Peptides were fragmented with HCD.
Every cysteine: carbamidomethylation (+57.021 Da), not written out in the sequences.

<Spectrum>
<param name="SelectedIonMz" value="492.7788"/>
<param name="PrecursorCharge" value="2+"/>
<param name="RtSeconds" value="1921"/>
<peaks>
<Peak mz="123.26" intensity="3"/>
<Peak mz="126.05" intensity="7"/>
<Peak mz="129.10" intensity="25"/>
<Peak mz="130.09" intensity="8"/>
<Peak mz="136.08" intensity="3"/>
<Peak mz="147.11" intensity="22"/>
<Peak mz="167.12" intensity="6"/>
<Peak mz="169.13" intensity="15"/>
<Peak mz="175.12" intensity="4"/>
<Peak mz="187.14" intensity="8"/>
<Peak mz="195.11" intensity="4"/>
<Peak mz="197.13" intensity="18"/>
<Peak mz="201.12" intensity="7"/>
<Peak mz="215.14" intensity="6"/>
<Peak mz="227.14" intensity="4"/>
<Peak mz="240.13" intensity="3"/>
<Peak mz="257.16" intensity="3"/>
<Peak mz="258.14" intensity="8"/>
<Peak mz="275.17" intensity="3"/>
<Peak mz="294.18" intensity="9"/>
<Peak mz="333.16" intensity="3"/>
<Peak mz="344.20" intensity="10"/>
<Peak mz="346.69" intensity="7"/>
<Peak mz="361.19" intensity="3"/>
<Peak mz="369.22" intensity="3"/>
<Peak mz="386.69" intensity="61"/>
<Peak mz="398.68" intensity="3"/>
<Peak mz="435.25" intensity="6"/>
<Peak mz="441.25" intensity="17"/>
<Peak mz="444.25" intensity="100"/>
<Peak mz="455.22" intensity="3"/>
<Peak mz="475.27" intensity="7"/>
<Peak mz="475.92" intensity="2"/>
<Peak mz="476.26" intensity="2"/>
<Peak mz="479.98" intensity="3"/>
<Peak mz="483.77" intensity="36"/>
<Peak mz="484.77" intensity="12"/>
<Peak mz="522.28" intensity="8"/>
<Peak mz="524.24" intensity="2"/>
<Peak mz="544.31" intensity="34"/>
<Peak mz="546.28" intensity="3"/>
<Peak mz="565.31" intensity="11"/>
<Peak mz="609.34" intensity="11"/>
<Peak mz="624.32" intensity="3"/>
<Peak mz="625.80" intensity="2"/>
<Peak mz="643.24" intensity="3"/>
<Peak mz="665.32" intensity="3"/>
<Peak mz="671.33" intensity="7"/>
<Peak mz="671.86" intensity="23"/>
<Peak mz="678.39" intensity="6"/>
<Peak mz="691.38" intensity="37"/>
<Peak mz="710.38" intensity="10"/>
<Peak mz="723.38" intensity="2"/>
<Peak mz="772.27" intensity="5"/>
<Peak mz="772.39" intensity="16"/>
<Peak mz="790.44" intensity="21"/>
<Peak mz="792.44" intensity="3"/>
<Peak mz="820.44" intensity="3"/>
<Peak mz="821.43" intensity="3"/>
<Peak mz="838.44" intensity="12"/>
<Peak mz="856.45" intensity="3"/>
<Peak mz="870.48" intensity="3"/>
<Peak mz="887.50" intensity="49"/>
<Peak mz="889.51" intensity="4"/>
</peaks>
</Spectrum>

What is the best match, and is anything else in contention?
PPVFPATQK, very high

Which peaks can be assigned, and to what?
444.25 → y8++
887.50 → y8
691.38 → y6
483.77 → precursor-H2O++
544.31 → y5
129.10 → y1-H2O
147.11 → y1
790.44 → y7
197.13 → int. PV
441.25 → b4
169.13 → int. PV-CO
838.44 → b8
609.34 → b6
344.20 → int. PVF
710.38 → b7
294.18 → b3
258.14 → y2-NH3
130.09 → y1-NH3
435.25 → y8-H2O++
167.12 → a2
195.11 → b2
820.44 → b8-H2O
257.16 → y2-H2O
821.43 → b8-NH3
275.17 → y2

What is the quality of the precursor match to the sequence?
Compared with the calculated m/z (492.7793), the error amounts to -1.0 ppm.

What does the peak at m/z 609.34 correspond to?
m/z 609.34: b6, the first 6 residues (PPVFPA), charge 1+.

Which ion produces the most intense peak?
Peak m/z 444.25 -> y8++: the last 8 residues (PVFPATQK), charge 2+.

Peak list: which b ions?
b2, b3, b4, b6, b7 and b8.